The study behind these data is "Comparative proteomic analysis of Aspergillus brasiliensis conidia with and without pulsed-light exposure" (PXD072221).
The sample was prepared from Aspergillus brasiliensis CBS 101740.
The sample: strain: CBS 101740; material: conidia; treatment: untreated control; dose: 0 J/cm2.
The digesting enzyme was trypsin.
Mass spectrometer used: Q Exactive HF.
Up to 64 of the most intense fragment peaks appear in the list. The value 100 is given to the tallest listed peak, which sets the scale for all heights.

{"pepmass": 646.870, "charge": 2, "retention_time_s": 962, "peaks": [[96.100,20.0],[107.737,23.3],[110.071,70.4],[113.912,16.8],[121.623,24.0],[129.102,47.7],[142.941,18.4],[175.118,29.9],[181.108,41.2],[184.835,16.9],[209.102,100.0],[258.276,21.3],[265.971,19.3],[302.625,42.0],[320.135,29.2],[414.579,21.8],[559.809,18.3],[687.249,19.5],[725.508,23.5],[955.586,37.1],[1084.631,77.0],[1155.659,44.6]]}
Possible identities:
- HAEETPLVLKR, probability 0.99
Formula: C57H97N17O17
Bonds covered: 5 of 10
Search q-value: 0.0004
Protein: 26S proteasome regulatory subunit RPN2 (ASPBRDRAFT_605661, A0A1L9UHK3)
Position in protein: 186-196
Measured neutral mass: 1291.725 Da
Fragment annotation:
b2: 209.102
y9: 1084.631
imm H: 110.071
y10: 1155.659
a2: 181.108
y8: 955.586
y1: 175.118
b3-H2O: 320.135
y6: 725.508
b10²⁺: 559.809